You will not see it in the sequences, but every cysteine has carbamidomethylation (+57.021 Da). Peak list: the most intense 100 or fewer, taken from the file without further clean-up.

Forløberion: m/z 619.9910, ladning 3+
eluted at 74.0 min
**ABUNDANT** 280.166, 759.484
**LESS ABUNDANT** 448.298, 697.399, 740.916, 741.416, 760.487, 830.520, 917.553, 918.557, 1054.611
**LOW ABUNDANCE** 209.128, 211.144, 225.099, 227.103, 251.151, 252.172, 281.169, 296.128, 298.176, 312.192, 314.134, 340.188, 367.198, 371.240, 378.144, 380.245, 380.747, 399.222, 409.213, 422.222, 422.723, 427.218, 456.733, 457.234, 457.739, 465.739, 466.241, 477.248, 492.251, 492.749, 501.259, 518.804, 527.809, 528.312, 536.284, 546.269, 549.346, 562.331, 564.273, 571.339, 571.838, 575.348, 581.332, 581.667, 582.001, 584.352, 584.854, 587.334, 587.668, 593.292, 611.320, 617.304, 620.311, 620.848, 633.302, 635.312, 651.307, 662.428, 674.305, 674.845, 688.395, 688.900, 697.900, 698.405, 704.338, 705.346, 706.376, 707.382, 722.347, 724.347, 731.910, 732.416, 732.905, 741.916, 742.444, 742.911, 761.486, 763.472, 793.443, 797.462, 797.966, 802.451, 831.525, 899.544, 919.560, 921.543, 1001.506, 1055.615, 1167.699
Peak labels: 448.298 (y4), 549.346 (y5 +T), 662.428 (y6 +L), 759.484 (y7 +P), 380.245 (y7++), 830.520 (y8 +A), 917.553 (y9 +S), 1054.611 (y10 +H), 527.809 (y10++), 1167.699 (y11 +L), 584.352 (y11++), 697.399 (y13++ +PE), 740.916 (y14++ +S), 797.462 (y15++ +I), 378.144 (b3 +S(+79.97)PI), 371.240 (y7-H2O++), 899.544 (y9-H2O), 518.804 (y10-H2O++), 575.348 (y11-H2O++), 688.395 (y13-H2O++), 731.910 (y14-H2O++), 280.166 (b3-H3PO4), 367.198 (b4-H3PO4), 593.292 (b6-H3PO4), 706.376 (b7-H3PO4), 422.222 (b8-H3PO4++), 465.739 (b9-H3PO4++), 1001.506 (b10-H3PO4), 501.259 (b10-H3PO4++), 587.334 (prec-H3PO4+++), 211.144 (internal PI), 225.099 (internal HS), 227.103 (internal PE), 251.151 (internal LH), 298.176 (internal PIS), 312.192 (internal PLT), 314.134 (internal SPE), 340.188 (internal PEL), 427.218 (internal ISPE), 477.248 (internal PELH), 635.312 (internal PELHSA), 281.169 (b3-H3PO4 iso1), 380.747 (y7++ iso1), 422.723 (b8-H3PO4++ iso1), 466.241 (b9-H3PO4++ iso1), 528.312 (y10++ iso1), 584.854 (y11++ iso1), 587.668 (prec-H3PO4+++ iso1), 688.900 (y13-H2O++ iso1), 697.900 (y13++ iso1), 698.405 (y13++ iso2), 707.382 (b7-H3PO4 iso1), 732.416 (y14-H2O++ iso1), 741.416 (y14++ iso1), 741.916 (y14++ iso2), 760.487 (y7 iso1), 761.486 (y7 iso2), 797.966 (y15++ iso1), 831.525 (y8 iso1), 918.557 (y9 iso1), 919.560 (y9 iso2), 1055.615 (y10 iso1)
Best match: S(+79.97)PISPELHSAPLTPVAR(+6.02)
Certainty: high, 99%
Chemical formula: C73[13C]6H131N22O27P | Error: +1.0 ppm | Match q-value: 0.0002 | Source protein: KAT8 regulatory NSL complex subunit 1 (KANSL1, Q7Z3B3) | Residues: 991-1007 | Residues the ladder does not order: S1-P2, P5-E6, P14-R17

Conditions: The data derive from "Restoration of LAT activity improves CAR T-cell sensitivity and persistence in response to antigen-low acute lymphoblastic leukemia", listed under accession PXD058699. Species sampled: Homo sapiens. Experimental condition: strain: Jurkat (CD22BBz CAR clone) co-incubated with NALM6; material: cells; time: 15 min co-incubation; extract: phosphopeptides (TiO2 and Fe-NTA enrichment); fraction: high pH fraction 6. Protein digestion was performed with trypsin. For these measurements the instrument was Q Exactive HF-X and fragmentation was done by HCD.